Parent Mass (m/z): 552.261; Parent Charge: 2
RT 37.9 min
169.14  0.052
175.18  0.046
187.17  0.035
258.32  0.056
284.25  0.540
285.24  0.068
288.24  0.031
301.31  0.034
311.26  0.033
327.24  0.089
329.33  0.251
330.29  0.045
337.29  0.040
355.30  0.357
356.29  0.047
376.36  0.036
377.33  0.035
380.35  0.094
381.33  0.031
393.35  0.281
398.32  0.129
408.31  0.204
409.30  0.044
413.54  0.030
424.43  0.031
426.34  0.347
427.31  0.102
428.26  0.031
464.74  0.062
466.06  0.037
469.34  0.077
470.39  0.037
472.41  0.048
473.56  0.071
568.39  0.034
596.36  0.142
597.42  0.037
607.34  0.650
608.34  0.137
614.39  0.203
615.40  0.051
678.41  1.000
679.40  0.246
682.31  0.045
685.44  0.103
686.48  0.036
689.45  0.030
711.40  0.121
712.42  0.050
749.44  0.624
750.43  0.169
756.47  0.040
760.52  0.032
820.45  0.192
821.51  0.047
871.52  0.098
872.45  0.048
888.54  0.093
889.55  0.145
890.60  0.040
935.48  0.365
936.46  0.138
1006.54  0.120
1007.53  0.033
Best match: PADAAAVDAM[+15.9949]R
Est. probability: 0.99
Close rivals: nothing close
Modified residues: oxidation on M10
Molecular formula: C44H74N14O17S
Theoretical neutral mass: 1102.5077 Da
Explained intensity: 76%
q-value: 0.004
Source protein: Fructose-1,6-bisphosphatase (B9G79_09485, A0A1Z3N8K7)
Residues: 31-41
Species: Bdellovibrio bacteriovorus
Residues whose order the peaks leave open: A9-M10
Peak assignments:
y6: 678.41
y5: 607.34
y7: 749.44
b3: 284.25
y9: 935.48
b4: 355.30
b5: 426.34
y3: 393.35
y6 13C: 679.40
b5-18: 408.31
y8: 820.45
y7 13C: 750.43
b7: 596.36
y9 13C: 936.46
y5 13C: 608.34
a5: 398.32
b8: 711.40
y10: 1006.54
b5 13C: 427.31
a4: 327.24
a6: 469.34
b2: 169.14
b8 13C: 712.42
b4 13C: 356.29
y8 13C: 821.51
y1: 175.18
b5-18 13C: 409.30
b4-18: 337.29
b7 13C: 597.42
a7: 568.39
y10 13C: 1007.53

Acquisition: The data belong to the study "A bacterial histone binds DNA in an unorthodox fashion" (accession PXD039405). Sample details: organism: Bdellovibrio bacteriovorus; material: cells; extract: sucrose gradient top fraction (soluble cytosolic proteins); method: LTQ Orbitrap Velos, CID, 120 min stepped gradient. Digestion enzyme: trypsin. Fragmented using CID. The fragment scans are low resolution (about ±0.5 m/z).